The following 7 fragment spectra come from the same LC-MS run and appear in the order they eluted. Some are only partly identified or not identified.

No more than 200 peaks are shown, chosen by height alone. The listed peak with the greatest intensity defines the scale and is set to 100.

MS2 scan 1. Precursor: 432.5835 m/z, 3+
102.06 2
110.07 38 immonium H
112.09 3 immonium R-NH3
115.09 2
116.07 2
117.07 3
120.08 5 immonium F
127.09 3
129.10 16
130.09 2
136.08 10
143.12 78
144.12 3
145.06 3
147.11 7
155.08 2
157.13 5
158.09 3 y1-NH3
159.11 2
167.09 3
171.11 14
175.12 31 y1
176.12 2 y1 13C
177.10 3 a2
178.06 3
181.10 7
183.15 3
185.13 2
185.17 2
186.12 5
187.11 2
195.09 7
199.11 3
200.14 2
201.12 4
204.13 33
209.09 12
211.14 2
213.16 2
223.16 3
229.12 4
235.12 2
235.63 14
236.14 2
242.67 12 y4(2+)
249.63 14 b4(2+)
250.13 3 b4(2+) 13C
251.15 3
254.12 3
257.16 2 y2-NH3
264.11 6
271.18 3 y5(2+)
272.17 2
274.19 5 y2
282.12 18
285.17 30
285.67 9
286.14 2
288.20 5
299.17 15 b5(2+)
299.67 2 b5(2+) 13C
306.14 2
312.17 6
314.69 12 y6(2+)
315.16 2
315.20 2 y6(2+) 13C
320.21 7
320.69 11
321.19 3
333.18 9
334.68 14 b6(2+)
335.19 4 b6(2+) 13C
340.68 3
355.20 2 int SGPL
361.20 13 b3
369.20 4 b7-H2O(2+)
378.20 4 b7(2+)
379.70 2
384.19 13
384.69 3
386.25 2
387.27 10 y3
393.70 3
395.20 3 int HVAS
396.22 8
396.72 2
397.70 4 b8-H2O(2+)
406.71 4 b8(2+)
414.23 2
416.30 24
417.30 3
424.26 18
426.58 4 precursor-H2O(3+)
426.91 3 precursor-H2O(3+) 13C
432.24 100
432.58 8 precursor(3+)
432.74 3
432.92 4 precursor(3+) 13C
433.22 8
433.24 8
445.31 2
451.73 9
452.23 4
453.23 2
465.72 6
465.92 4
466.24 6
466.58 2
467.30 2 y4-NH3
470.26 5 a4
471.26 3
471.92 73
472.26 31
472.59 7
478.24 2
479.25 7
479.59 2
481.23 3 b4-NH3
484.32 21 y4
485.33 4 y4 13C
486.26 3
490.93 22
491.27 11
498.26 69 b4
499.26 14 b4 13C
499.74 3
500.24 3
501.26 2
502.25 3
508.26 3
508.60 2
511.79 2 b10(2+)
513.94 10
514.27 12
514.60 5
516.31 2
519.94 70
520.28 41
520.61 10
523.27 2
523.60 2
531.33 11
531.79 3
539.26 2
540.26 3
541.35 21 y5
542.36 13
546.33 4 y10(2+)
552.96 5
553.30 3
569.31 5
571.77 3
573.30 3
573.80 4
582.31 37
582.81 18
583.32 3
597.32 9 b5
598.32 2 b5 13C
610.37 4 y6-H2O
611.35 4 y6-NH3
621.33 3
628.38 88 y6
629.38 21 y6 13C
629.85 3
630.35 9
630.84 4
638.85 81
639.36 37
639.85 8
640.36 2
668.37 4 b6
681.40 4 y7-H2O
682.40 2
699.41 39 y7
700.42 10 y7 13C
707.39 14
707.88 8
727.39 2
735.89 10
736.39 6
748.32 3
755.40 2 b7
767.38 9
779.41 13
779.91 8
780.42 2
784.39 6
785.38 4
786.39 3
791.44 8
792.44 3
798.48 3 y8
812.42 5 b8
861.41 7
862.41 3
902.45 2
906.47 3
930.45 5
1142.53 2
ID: GFRHVASGPLVR (confidence 99%)
Another precursor seems to contribute: AVSGHLTRDYPDKLR, 4+, precursor 432.74. Ions: b2 at 171.11 | y2 at 288.20 | y3 at 416.30 | y4 at 531.33 | y6 at 791.44 | y7 at 906.47

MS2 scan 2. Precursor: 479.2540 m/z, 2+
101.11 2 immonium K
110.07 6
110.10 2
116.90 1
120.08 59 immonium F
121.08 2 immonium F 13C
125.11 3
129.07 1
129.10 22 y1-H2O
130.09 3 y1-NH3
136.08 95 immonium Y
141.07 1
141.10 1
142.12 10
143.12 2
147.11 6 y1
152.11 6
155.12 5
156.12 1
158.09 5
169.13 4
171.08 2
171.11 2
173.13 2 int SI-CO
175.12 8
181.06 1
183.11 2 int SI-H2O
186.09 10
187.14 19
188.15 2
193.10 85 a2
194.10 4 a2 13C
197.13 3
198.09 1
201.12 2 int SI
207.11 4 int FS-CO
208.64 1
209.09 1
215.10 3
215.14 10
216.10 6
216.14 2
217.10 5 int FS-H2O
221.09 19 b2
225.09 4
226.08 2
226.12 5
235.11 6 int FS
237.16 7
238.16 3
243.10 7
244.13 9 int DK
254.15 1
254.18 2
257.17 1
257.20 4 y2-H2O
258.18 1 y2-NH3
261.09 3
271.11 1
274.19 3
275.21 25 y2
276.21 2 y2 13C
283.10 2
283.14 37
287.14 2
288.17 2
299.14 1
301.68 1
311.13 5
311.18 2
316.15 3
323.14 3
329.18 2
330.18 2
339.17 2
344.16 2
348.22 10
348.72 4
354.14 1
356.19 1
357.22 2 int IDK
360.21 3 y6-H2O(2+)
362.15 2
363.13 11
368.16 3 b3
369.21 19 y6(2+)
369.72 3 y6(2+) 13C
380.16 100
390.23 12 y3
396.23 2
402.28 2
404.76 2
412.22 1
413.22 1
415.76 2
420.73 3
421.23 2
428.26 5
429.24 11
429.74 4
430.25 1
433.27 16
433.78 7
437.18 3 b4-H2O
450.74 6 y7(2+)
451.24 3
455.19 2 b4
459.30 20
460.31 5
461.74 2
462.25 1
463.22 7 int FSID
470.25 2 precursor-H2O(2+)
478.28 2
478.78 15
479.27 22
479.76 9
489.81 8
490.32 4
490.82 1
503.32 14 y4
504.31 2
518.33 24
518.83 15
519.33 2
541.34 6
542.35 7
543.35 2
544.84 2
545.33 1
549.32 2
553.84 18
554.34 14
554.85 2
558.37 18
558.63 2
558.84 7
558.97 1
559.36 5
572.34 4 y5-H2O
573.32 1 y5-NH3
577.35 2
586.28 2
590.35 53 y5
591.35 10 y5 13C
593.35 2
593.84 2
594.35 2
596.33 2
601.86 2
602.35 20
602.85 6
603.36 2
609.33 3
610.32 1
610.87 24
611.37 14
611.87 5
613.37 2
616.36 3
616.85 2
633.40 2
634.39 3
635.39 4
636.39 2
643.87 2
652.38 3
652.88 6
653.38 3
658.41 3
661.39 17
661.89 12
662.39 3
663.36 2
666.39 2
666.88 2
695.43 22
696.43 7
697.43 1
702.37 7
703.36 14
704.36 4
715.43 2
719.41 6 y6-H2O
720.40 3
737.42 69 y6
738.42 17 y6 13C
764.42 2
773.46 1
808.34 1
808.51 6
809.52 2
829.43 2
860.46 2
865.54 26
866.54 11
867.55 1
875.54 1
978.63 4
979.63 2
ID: GYFSIDKK (confidence 90%)
Another precursor seems to contribute: LTNAGLGLHVGKVR, 3+, precursor 478.96. Ions: y1 at 175.12 | b2 at 215.14 | y2 at 274.19 | b3 at 329.18 | y4 at 459.30 | y5 at 558.37 | y6 at 695.43 | y7 at 808.51 | y8 at 865.54 | y9 at 978.63

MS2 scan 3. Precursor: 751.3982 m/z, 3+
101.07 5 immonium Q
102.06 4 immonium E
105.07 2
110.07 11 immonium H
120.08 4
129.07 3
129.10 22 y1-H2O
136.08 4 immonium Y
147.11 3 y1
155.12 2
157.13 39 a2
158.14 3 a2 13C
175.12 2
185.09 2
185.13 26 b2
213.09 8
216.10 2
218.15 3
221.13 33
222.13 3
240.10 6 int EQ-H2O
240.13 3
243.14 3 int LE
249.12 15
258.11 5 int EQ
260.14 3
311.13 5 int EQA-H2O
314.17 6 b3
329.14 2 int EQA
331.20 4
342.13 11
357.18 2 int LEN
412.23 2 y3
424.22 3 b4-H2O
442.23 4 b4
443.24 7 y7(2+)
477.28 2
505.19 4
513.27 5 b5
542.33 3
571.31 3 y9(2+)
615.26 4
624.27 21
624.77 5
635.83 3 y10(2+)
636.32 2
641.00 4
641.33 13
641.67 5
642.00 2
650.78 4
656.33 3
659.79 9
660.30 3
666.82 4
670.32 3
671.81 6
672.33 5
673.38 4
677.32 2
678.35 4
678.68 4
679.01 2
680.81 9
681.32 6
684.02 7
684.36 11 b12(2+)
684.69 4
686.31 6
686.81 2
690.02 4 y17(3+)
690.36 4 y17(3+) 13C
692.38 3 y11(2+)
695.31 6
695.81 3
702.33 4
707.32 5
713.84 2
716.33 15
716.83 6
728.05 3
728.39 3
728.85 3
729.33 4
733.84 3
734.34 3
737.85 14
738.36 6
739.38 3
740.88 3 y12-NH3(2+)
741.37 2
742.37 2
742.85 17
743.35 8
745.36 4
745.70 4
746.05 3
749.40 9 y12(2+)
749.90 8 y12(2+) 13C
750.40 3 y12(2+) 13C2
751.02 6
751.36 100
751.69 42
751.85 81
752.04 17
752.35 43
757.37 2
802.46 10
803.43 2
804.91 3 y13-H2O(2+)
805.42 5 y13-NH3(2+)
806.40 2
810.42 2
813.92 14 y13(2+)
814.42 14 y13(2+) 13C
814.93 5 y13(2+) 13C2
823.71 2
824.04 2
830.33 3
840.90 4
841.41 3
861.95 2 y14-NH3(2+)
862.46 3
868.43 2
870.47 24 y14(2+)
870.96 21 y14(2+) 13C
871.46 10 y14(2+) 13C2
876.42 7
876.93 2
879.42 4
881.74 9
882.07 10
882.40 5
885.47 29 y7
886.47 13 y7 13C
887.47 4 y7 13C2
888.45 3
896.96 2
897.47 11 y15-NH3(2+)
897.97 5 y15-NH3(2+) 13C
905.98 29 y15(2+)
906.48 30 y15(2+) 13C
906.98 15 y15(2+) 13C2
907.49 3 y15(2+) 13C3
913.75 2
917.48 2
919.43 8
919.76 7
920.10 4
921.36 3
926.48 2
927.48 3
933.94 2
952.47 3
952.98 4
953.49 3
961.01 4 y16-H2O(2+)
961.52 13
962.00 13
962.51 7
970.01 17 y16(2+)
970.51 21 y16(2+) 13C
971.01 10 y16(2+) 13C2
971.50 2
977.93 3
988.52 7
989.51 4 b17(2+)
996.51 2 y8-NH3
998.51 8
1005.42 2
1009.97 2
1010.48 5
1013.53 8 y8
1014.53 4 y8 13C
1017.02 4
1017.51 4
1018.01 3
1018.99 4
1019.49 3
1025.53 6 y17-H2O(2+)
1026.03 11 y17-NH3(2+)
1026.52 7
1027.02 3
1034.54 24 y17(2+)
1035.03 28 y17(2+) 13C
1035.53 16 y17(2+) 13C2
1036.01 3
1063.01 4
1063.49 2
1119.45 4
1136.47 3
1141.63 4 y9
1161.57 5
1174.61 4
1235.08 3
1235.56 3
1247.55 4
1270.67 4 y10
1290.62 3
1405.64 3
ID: ALEQALENIEKQPGYRHQK (confidence 99%)

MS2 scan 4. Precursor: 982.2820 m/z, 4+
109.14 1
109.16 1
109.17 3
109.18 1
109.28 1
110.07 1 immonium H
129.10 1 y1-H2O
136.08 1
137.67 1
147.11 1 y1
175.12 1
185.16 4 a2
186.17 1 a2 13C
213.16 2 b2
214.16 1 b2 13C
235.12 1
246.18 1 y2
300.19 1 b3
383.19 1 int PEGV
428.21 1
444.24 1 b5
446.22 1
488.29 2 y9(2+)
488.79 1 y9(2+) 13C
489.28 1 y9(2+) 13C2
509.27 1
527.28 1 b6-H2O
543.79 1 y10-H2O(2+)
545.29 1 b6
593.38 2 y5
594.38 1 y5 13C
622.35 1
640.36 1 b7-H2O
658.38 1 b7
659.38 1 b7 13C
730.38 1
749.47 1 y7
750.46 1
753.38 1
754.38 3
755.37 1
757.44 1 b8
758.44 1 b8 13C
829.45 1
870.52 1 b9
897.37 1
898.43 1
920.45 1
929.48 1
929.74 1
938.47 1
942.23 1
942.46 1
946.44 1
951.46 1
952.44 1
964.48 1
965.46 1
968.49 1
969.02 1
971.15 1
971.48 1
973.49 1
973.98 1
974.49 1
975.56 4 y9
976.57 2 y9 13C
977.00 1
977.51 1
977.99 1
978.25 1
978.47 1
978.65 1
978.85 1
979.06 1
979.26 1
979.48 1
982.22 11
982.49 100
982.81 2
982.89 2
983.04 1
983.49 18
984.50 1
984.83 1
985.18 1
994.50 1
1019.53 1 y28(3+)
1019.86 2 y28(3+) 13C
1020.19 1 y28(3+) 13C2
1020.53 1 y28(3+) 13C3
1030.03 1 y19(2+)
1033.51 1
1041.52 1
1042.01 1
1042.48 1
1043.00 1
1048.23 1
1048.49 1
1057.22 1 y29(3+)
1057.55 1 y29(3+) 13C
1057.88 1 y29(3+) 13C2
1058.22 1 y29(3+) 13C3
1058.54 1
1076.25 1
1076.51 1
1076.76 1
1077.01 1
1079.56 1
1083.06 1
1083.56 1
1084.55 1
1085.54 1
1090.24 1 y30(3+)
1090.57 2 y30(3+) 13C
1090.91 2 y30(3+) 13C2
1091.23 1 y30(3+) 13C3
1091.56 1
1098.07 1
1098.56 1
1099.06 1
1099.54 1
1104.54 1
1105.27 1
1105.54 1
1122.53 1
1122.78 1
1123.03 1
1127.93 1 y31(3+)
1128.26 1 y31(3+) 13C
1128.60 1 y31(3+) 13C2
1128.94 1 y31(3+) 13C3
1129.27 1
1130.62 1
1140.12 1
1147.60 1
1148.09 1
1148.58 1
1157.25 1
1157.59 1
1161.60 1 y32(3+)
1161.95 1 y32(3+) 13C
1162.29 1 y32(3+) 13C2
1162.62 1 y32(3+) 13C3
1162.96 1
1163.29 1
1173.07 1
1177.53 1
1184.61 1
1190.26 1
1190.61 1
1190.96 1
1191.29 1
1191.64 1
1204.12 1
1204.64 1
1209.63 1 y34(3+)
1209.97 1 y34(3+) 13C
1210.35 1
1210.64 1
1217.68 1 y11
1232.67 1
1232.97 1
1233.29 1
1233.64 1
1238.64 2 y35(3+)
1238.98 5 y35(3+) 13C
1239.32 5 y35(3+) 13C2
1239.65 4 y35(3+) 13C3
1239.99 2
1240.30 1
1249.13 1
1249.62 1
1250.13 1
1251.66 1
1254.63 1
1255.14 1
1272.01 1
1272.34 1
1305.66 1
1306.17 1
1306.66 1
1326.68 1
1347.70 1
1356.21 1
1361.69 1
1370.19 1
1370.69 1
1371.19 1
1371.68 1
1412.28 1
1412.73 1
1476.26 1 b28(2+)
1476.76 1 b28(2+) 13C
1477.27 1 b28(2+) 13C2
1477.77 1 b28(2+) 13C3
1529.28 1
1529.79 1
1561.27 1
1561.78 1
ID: LVSGSTLVIPARPGDKFEPEKSAAEELEPEGVPHIVK (confidence 90%)

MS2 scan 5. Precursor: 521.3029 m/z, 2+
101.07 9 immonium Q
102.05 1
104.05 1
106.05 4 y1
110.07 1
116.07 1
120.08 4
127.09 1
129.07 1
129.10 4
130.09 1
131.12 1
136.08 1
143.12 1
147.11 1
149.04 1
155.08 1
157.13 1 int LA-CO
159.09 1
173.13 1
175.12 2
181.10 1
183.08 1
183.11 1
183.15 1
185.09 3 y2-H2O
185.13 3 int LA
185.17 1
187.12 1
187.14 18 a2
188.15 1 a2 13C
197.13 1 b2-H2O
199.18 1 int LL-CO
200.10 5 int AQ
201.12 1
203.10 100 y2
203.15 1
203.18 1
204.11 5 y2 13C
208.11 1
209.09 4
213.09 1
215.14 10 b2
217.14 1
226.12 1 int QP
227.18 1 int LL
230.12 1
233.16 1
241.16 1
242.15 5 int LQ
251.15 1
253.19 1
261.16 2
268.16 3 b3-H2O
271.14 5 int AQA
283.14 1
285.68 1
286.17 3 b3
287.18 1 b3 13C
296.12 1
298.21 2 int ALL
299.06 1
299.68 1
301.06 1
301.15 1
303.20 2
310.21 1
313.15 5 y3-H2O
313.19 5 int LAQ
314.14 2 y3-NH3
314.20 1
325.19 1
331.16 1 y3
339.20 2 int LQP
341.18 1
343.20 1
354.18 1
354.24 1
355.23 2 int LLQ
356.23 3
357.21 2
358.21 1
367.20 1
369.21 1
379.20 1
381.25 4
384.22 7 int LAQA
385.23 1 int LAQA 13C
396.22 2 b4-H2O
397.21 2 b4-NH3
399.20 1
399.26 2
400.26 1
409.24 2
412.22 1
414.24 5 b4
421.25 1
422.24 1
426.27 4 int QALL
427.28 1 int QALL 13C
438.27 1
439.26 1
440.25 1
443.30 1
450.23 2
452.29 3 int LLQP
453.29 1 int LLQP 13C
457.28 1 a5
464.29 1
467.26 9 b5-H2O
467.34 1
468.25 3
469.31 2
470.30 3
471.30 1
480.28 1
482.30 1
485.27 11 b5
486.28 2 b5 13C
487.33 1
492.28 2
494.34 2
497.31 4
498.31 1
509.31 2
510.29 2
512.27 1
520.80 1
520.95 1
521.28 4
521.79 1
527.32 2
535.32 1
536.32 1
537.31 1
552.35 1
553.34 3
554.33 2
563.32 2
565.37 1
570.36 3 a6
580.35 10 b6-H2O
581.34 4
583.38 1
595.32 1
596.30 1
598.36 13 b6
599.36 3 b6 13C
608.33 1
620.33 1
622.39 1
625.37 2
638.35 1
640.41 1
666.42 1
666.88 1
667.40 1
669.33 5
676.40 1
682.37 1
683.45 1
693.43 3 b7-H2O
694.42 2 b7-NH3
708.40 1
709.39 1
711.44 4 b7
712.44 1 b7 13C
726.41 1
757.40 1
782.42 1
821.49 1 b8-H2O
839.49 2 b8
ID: TLAQALLQPS (confidence 99%)

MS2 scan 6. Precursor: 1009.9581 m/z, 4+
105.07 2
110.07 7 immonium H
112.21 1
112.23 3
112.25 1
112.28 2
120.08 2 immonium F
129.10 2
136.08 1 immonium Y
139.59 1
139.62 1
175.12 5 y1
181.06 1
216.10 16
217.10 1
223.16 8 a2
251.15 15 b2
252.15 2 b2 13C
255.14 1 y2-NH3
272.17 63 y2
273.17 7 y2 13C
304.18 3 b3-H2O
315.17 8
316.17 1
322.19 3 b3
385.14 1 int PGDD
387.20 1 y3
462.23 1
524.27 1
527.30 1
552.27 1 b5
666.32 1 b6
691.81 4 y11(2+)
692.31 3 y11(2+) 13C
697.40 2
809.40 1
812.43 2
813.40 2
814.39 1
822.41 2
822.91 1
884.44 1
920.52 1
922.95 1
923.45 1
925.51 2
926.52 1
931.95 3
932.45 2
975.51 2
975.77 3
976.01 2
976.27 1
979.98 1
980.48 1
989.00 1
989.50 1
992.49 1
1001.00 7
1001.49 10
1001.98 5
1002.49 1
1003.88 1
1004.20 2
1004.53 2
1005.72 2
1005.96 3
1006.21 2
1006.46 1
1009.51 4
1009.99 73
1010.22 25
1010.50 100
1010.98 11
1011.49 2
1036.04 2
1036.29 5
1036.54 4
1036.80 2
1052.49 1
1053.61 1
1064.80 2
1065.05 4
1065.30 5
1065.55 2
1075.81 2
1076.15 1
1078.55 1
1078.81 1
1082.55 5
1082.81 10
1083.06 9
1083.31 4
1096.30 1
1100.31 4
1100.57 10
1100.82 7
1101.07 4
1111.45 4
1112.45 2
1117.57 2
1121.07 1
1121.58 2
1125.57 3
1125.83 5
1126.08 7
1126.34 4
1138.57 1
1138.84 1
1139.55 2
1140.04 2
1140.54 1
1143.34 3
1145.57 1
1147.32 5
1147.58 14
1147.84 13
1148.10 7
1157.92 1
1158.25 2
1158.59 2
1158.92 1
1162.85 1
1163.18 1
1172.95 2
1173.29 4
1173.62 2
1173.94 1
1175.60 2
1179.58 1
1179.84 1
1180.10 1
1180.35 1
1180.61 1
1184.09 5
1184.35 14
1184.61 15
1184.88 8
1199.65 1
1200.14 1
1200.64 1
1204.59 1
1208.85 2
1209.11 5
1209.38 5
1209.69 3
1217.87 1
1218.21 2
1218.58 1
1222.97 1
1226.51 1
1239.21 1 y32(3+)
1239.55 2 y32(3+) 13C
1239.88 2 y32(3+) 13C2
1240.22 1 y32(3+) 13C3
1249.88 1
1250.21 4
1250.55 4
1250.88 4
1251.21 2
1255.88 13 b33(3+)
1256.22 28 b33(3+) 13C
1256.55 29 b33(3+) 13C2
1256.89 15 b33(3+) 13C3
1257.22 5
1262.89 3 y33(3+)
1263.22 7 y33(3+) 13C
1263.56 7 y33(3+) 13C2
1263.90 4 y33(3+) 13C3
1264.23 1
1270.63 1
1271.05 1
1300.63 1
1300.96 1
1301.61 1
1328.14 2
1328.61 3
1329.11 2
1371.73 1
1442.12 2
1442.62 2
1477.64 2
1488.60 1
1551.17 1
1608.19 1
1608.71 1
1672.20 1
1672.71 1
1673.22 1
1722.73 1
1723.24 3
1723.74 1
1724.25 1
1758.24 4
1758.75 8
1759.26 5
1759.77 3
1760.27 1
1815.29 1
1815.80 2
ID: HLATENFAGQYQSGFRGQGLDFDDFREYMPGDDPR (confidence 60%); alternatively none of these (confidence 40%)

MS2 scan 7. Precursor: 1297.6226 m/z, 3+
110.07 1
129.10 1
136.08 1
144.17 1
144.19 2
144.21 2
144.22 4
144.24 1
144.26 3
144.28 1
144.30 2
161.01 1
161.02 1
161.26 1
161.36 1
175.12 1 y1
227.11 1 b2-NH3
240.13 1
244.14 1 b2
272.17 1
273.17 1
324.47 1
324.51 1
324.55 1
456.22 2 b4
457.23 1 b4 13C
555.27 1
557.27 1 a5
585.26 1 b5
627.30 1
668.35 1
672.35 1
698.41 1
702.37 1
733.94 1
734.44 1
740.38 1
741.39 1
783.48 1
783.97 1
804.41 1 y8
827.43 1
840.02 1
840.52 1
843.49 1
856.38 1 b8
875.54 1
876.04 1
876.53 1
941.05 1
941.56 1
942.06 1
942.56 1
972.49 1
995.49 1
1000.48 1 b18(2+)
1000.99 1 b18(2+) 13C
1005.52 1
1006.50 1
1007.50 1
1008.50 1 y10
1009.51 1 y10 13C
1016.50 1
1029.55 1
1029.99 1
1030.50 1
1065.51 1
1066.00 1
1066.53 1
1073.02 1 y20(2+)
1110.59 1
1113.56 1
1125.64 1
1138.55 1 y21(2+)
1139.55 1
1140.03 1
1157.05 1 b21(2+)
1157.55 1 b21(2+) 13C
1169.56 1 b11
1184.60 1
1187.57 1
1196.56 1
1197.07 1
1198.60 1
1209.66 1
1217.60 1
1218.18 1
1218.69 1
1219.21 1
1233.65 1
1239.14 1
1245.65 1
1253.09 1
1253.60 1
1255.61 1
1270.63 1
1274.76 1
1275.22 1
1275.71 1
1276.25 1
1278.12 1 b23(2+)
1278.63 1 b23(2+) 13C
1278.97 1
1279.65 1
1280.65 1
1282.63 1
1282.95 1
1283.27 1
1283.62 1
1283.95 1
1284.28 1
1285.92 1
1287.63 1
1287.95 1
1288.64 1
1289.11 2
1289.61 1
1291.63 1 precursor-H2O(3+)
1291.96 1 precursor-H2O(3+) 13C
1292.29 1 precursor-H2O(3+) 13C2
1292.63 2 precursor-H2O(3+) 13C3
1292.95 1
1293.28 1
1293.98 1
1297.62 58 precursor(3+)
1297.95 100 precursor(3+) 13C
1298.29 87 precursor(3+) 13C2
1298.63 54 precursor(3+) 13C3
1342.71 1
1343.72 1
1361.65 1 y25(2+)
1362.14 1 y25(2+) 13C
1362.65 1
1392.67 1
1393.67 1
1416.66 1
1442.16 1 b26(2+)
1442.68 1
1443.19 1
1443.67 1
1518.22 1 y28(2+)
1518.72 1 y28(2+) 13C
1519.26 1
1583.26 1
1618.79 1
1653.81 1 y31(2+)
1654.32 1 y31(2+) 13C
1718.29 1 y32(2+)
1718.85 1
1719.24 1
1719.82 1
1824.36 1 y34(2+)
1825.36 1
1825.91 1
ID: SRPDEAAEALETLTMMPRPSELEAQEGFGPSSMVAR (confidence 90%)

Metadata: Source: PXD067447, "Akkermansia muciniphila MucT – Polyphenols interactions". The biological source of the sample is Akkermansia muciniphila ATCC BAA-835. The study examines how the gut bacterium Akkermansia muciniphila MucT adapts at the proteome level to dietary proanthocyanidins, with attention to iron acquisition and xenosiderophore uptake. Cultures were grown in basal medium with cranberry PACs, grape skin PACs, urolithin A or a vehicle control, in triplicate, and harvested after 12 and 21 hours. Sample details: strain: MucT (ATCC BAA-835); material: cells; medium: basal medium; treatment: vehicle control; time: 12 h. Digest: trypsin. Recorded with HCD fragmentation (instrument: Orbitrap Exploris 480).